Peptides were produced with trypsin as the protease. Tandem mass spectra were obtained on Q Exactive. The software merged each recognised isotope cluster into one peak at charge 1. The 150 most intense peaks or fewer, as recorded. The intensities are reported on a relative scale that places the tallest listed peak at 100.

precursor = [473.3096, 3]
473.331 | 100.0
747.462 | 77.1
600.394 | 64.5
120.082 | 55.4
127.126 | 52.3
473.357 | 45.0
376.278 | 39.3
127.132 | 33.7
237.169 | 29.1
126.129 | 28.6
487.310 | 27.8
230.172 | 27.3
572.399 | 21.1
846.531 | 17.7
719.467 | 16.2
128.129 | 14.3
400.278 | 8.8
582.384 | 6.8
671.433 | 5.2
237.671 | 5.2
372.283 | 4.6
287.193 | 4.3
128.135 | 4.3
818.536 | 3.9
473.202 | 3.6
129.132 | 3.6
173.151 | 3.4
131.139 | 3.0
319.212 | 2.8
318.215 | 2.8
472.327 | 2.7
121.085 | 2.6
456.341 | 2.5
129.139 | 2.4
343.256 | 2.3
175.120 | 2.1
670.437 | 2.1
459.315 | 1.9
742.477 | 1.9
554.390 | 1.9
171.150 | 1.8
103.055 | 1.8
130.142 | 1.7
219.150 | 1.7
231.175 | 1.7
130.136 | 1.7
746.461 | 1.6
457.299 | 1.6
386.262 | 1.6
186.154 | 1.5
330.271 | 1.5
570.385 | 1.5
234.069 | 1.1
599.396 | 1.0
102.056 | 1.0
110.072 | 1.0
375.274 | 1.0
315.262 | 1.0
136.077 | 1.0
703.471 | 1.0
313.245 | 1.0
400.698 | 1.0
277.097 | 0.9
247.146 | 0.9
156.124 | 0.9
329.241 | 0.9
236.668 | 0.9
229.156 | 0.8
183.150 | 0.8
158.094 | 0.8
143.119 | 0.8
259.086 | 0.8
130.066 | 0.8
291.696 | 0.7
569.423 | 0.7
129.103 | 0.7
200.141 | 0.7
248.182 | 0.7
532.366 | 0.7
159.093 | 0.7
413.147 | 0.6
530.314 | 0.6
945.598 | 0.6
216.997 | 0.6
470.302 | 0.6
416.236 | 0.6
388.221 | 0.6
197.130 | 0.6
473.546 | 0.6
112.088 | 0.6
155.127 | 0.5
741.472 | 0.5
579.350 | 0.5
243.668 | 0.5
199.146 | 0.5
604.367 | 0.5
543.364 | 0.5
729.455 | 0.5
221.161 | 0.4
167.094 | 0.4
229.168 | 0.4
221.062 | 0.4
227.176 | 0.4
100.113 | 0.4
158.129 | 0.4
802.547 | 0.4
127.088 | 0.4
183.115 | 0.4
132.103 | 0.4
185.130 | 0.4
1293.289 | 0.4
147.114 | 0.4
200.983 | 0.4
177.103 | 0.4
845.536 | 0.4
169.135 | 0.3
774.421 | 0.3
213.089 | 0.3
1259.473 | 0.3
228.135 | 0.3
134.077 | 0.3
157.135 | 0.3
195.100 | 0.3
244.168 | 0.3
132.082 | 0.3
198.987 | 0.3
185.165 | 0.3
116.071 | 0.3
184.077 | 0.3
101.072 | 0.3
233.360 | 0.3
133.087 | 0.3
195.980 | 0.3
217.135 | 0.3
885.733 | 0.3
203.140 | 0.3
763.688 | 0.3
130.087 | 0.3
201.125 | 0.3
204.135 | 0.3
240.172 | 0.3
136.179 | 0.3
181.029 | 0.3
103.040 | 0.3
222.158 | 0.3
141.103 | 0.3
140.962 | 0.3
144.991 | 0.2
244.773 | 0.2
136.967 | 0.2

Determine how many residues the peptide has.
Length: 9 residues.

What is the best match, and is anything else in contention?
[TMT6plex]-GISLFVVPK[TMT6plex]
Match confidence: confident

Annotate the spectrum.
b5	747.462
b4	600.394
imm. F	120.082
reporter	127.126
y1	376.278
reporter	127.132
y2(2+)	237.169
reporter	126.129
b3	487.310
tag ion	230.172
y3	572.399
b6	846.531
a5	719.467
reporter	128.129
b2	400.278
b4-H2O	582.384
y2(2+) M+1	237.671
a2	372.283
b1	287.193
reporter	128.135
y5	818.536
reporter	129.132
reporter	131.139
imm. F M+1	121.085
reporter	129.139
a3	459.315
y3-H2O	554.390
internal VV-CO	171.150
reporter	130.142
internal FV-CO	219.150
tag ion M+1	231.175
reporter	130.136
internal FV	247.146
b7	945.598
internal VP	197.130
internal VV	199.146
b5-H2O	729.455
internal IS-H2O	183.115
internal VP-CO	169.135
internal IS	201.125